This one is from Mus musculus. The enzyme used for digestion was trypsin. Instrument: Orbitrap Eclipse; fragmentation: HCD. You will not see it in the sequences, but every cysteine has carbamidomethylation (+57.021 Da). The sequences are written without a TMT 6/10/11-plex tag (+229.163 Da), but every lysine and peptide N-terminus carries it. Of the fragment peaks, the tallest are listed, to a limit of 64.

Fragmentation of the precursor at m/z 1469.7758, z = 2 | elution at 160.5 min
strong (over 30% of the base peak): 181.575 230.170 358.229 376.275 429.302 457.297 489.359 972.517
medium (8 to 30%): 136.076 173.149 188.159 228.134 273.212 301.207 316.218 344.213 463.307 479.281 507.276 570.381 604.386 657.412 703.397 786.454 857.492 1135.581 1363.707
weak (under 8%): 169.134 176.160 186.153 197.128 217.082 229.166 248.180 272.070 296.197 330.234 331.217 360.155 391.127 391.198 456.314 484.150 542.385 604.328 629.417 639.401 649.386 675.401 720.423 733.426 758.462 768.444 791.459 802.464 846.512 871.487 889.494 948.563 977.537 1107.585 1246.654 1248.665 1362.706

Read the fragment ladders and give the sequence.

Precursor (2+) at m/z 1469.7758: neutral mass 2937.537 Da.

y ions in order from the C-terminus, measured from water plus a proton (19.018):
y1 376.275: +357.257 = K(+229.16)
y2 489.359: +113.084 = L/I
y3 604.386: +115.027 = D
y4 733.426: +129.040 = E
y5 846.512: +113.086 = L/I
Last y -> MH+ (whole peptide): 2092.03 = residues not identified by this step

b ions in order from the N-terminus, measured from a proton (1.007):
b1 301.207: +300.200 = A with the terminal +229.16
b2 358.229: +57.022 = G
b3 457.297: +99.068 = V
b4 570.381: +113.084 = L/I
b5 657.412: +87.031 = S
b6 786.454: +129.042 = possibly E
b7 857.492: +71.038 = A
b8 972.517: +115.025 = D
b9 1135.581: +163.064 = Y
b10 1248.665: +113.084 = L/I
b11 1362.706: +114.041 = N

The complement of y 846.512 lies 730.33 from b 1362.706: residues not identified by this step

Sequence with mass gaps: AGVLS(129.042 Da)ADYLN(730.33 Da)LEDLK. Each L may be isoleucine.

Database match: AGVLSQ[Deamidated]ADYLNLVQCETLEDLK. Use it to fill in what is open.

129.042: Q[Deamidated], 129.043 by calculation
730.33: LVQC[Carbamidomethyl]ET, 730.332 by calculation
Peptide mass: 2937.541 Da (calculated).

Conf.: firm
Labelled peaks: y1 (376.275), y2 (489.359), y3 (604.386), y4 (733.426), y5 (846.512), b1 (301.207), b2 (358.229), b3 (457.297), b4 (570.381), b5 (657.412), b6 (786.454), b7 (857.492), b8 (972.517), b9 (1135.581), b10 (1248.665), b11 (1362.706), b5-H2O (639.401), b6-H2O (768.444), a1 (273.212), a2 (330.234), a3 (429.302), a4 (542.385), a5 (629.417), a6 (758.462), a9 (1107.585), int(SQ[Deamidated]) (217.082), int(LN) (228.134), int(CET) (391.127), int(YLN) (391.198), imm. Y (136.076), whole tag (230.170), b11 13C (1363.707)